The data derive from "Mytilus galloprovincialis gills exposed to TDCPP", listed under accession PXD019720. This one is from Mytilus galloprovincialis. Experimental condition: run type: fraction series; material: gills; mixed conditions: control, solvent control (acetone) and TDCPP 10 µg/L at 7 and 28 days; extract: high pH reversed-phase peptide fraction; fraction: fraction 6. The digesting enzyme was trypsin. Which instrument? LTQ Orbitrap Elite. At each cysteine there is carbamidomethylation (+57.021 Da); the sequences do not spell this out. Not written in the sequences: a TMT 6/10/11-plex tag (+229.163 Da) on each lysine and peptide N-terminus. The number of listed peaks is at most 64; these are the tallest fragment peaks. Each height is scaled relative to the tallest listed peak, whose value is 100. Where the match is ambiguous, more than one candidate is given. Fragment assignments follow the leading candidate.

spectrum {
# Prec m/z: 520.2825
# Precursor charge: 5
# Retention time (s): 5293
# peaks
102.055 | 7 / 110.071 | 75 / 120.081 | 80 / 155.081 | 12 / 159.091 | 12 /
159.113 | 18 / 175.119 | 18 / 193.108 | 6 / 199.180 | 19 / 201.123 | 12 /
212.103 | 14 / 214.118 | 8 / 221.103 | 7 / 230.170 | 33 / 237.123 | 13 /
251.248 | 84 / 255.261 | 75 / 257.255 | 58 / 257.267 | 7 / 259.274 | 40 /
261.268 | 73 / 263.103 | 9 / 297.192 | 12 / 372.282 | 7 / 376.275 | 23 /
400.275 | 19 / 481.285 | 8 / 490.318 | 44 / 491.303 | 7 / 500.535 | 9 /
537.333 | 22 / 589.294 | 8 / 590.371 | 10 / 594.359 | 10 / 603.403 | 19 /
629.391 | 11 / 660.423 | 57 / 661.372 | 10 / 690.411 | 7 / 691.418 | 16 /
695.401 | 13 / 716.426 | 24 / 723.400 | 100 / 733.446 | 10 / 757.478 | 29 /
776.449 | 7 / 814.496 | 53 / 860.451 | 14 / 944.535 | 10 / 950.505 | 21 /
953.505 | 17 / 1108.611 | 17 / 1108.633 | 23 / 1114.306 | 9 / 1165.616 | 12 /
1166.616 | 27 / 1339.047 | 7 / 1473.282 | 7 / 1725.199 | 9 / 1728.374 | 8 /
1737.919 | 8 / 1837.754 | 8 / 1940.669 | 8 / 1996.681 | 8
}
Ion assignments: {"102.055": "Imm-E", "110.071": "Imm-H", "120.081": "Imm-F", "175.119": "y1", "214.118": "internal VGG", "230.170": "cleaved tag", "372.282": "a2", "400.275": "b2", "481.285": "y6^2+", "537.333": "b3", "589.294": "b9^2+", "594.359": "b4", "629.391": "y3-NH3", "661.372": "y10^2+", "695.401": "a5", "716.426": "y4-NH3", "723.400": "b5", "733.446": "y4", "860.451": "b6", "944.535": "y6-NH3", "1108.633": "y7", "1737.919": "y14"}
Possible sequences:
  GIHGEHTESVGGVFDISNKR | 99%
Modifications: only the fixed ones; Error: -0.1 ppm; Bond coverage: 11 of 19; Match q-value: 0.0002; Species: Mytilus galloprovincialis; Measured neutral mass: 2596.376 Da; Order not fixed by the main ion series: G1-I2, T7-S9, G11-V13, D15-I16, S17-K19